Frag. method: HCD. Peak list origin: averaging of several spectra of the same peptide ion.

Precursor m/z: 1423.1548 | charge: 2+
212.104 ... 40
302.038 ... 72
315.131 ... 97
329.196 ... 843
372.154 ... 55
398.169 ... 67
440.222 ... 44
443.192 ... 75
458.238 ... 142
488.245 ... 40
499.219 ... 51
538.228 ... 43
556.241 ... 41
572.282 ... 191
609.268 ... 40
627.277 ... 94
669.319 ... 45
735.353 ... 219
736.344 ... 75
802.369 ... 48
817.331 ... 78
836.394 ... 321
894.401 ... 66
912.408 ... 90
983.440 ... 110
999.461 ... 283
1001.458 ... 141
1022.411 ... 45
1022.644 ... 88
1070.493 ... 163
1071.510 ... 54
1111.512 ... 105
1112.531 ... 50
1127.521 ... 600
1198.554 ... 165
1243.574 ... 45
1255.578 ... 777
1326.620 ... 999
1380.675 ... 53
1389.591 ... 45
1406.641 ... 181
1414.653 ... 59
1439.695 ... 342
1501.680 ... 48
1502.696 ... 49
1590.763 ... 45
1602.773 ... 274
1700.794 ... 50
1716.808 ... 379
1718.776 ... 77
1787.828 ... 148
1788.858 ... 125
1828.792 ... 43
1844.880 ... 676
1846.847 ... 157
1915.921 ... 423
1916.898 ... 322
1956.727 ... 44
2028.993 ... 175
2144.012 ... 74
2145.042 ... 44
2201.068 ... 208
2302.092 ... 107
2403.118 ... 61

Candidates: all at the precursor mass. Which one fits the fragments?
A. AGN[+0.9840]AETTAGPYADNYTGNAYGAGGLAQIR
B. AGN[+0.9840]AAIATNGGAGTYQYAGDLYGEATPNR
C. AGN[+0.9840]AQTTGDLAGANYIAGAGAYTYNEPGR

Selected: C, AGN[+0.9840]AQTTGDLAGANYIAGAGAYTYNEPGR. Matched b and y ions by option: 1 for A, 1 for B and 31 for C.

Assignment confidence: confident, 99%
Assignments: 315.131 [b4], 329.196 [y3], 372.154 [int. GN[+0.9840]AQ], 398.169 [int. NEPG], 440.222 [y4-H2O], 443.192 [b5], 458.238 [y4], 499.219 [int. AYTY], 572.282 [y5], 627.277 [b7-H2O], 735.353 [y6], 736.344 [y6 isotope], 817.331 [b9], 836.394 [y7], 912.408 [b10-H2O], 983.440 [b11-H2O], 999.461 [y8], 1001.458 [b11], 1070.493 [y9], 1071.510 [y9 isotope], 1111.512 [b13-H2O], 1112.531 [b13-H2O isotope], 1127.521 [y10], 1198.554 [y11], 1243.574 [b14], 1255.578 [y12], 1326.620 [y13], 1389.591 [b15-NH3], 1406.641 [b15], 1414.653 [parent-NH3^2+], 1439.695 [y14], 1501.680 [b16-H2O], 1502.696 [b16-NH3], 1590.763 [b17], 1602.773 [y15], 1700.794 [b19-H2O], 1716.808 [y16], 1718.776 [b19], 1787.828 [y17], 1788.858 [y17 isotope], 1844.880 [y18], 1846.847 [b21], 1915.921 [y19], 1916.898 [y19 isotope], 2028.993 [y20], 2144.012 [y21], 2145.042 [y21 isotope], 2201.068 [y22], 2302.092 [y23], 2403.118 [y24]